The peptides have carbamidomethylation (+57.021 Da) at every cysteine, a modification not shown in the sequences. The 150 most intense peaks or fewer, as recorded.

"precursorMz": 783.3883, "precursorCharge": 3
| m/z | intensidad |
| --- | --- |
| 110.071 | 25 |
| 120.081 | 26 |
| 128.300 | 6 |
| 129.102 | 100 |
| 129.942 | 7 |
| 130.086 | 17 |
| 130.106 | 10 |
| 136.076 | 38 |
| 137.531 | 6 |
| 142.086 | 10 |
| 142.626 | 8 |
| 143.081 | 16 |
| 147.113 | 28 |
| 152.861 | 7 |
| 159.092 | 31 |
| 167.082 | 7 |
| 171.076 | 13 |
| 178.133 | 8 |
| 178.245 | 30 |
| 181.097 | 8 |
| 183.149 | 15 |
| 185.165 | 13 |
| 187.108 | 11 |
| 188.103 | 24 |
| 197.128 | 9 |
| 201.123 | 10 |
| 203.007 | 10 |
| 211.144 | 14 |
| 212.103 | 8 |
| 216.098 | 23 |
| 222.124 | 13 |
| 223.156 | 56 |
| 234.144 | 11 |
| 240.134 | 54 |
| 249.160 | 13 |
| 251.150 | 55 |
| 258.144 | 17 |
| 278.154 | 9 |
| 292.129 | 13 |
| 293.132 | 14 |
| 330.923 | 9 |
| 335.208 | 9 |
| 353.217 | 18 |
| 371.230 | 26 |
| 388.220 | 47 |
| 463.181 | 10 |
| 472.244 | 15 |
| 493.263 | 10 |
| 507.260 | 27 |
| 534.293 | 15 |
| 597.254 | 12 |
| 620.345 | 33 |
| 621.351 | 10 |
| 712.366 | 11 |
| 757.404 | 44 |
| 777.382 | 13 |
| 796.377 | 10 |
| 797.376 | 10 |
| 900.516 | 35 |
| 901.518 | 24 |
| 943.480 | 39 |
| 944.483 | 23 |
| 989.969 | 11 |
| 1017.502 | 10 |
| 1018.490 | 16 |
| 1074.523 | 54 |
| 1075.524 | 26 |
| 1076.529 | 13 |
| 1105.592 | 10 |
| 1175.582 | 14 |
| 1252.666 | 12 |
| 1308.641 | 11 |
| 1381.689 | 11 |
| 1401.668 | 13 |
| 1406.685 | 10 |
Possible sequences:
1. EKLYQADVNNVMWHLGTAMK (prob. 99%)
Molecular formula: C104H162N28O30S2
Monoisotopic mass: 2347.1453 Da
Error: -1.0 ppm
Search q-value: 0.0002
Neutral mass: 2347.143 Da
Residues whose order the peaks leave open: E1-K2, Q5-V8, G16-A18
Matched peaks:
- y1, 147.113
- y2, 278.154
- y5, 507.260
- y6, 620.345
- y7, 757.404
- y8, 943.480
- y8^2, 472.244
- y9, 1074.523
- y12, 1401.668
- b2, 258.144
- b3, 371.230
- b4, 534.293
- b10, 1175.582
- b13^2, 796.377
- y1-18, 129.102
- y1-17, 130.086
- b2-18, 240.134
- b3-18, 353.217
- prec-18^3, 777.382
- HL-28 internal, 223.156
- HL internal, 251.150
- YQ internal, 292.129
- imm. H, 110.071
- imm. Y, 136.076
- imm. W, 159.092
- y1-18 isotope, 130.106
- y6 isotope, 621.351
- y8 isotope, 944.483
- y9 isotope, 1075.524
- y9 2nd isotope, 1076.529

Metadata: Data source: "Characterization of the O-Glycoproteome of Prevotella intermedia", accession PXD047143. Taxon: Prevotella intermedia ATCC 25611 = DSM 20706. Sample conditions: strain: ATCC 25611. The proteins underwent trypsin digestion. Spectrometer: Orbitrap Fusion Lumos.